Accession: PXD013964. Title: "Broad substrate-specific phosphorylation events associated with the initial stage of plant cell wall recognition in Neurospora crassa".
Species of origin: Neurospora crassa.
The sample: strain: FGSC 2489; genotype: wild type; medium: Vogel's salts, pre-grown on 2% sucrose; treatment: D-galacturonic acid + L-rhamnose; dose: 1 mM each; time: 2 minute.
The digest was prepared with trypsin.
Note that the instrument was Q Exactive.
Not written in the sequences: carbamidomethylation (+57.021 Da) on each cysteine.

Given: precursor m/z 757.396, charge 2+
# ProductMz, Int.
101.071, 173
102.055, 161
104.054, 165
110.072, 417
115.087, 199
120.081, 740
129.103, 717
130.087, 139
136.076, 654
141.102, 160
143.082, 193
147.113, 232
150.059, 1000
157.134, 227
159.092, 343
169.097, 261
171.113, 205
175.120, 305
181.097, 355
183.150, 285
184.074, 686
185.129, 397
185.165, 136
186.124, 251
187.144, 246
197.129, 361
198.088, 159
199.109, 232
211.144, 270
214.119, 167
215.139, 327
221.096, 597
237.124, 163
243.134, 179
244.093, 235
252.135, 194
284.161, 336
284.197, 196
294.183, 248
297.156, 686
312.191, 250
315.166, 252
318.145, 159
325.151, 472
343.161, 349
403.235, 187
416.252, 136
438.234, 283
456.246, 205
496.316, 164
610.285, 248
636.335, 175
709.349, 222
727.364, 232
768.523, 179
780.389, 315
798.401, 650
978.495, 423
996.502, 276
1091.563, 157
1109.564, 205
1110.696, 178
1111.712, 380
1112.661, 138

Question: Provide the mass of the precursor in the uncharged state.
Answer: 1512.777 Da = 2 × (m/z − 1.00728).

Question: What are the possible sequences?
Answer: EGGVLGDVAPTILAAM
Probability: 99%

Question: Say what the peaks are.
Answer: 102.06 a1, 104.05 imm. M, 150.06 y1, 214.12 int(GGV), 221.10 y2, 244.09 b3, 294.18 int(PTI-H2O), 312.19 int(PTI), 315.17 a4, 325.15 b4-H2O, 343.16 b4, 438.23 b5-H2O, 456.25 b5, 496.32 int(PTILA), 610.29 b7-H2O, 709.35 b8-H2O, 727.36 b8, 780.39 b9-H2O, 798.40 b9, 978.50 b11-H2O, 996.50 b11